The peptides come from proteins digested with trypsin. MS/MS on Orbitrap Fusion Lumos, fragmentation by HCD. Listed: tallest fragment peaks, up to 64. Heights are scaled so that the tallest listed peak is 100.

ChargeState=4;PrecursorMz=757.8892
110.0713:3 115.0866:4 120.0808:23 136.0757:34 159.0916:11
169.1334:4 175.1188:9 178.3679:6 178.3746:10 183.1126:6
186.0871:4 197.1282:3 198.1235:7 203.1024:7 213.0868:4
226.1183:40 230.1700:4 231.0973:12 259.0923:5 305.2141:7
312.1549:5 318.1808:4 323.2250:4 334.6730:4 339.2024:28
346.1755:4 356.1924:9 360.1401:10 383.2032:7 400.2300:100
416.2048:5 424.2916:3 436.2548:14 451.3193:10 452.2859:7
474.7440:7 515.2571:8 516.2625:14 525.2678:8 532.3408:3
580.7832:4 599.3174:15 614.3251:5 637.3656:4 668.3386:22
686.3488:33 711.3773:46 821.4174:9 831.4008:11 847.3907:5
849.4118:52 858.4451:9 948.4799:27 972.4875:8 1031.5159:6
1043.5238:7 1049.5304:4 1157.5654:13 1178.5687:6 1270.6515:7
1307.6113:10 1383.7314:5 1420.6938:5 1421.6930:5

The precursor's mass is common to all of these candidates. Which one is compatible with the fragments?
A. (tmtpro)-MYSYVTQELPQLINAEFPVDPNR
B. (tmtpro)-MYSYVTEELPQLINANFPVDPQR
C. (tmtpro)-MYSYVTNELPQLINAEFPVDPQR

Candidate B: (tmtpro)-MYSYVTEELPQLINANFPVDPQR.

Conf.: 99%
What each peak is: {"120.0808": "immonium F", "136.0757": "immonium Y", "169.1334": "internal PV-CO", "175.1188": "y1", "186.0871": "internal NA", "197.1282": "internal PV", "198.1235": "internal PQ-CO", "203.1024": "internal TE-CO", "213.0868": "internal DP", "226.1183": "internal PQ", "231.0973": "internal TE", "259.0923": "internal EE", "305.2141": "whole tag", "312.1549": "internal PVD", "339.2024": "internal LPQ", "356.1924": "y6 2+", "360.1401": "internal TEE", "383.2032": "y3-NH3", "400.2300": "y3", "436.2548": "b1", "452.2859": "internal LPQL", "515.2571": "y4", "599.3174": "b2", "614.3251": "y5", "637.3656": "internal PQLINA", "668.3386": "b3-H2O", "686.3488": "b3", "711.3773": "y6", "821.4174": "a4", "831.4008": "b4-H2O", "849.4118": "b4", "858.4451": "y7", "948.4799": "b5", "972.4875": "y8", "1031.5159": "b6-H2O", "1043.5238": "y9", "1049.5304": "b6", "1157.5654": "y10", "1178.5687": "b7", "1270.6515": "y11", "1307.6113": "b8", "1383.7314": "y12", "1420.6938": "b9", "1421.6930": "b9 M+1"}